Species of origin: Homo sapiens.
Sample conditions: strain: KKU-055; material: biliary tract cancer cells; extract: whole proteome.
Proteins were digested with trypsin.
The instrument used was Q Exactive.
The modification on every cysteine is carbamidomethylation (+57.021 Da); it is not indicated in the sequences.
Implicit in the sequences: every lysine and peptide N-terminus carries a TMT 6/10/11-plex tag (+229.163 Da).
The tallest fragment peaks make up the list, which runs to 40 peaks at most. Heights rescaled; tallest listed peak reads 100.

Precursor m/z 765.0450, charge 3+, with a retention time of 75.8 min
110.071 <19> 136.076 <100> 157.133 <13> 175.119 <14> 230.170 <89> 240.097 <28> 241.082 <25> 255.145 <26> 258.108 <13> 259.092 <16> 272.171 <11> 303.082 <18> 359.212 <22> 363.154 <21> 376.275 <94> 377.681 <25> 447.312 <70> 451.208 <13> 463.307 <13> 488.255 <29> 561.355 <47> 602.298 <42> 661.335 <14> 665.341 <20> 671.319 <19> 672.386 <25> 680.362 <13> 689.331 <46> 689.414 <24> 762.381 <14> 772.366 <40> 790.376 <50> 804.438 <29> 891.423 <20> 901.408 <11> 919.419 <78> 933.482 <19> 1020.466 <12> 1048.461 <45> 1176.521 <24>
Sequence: EENSTEEQALEDQNAK
Estimated probability: 0.99
Mods: only the fixed ones
Mass error: +0.4 ppm
Share of listed intensity explained: 75%
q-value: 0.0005
Protein: Something about silencing protein 10 (UTP3, Q9NQZ2)
Species: Homo sapiens
Order taken from the database: A9-L10
Peak assignments:
- y1+, 376.275
- whole tag, 230.170
- b6+, 919.419
- y2+, 447.312
- b5+, 790.376
- y3+, 561.355
- b4+, 689.331
- b7+, 1048.461
- b3+, 602.298
- b5-H2O+, 772.366
- b2+, 488.255
- y5+, 804.438
- int(EQ-H2O), 240.097
- y4-NH3+, 672.386
- int(EE-H2O), 241.082
- b8+, 1176.521
- y4+, 689.414
- b1+, 359.212
- a6+, 891.423
- y6+, 933.482
- b4-H2O+, 671.319
- int(EE), 259.092
- a4+, 661.335
- a5+, 762.381
- int(EQ), 258.108
- a7+, 1020.466
- b6-H2O+, 901.408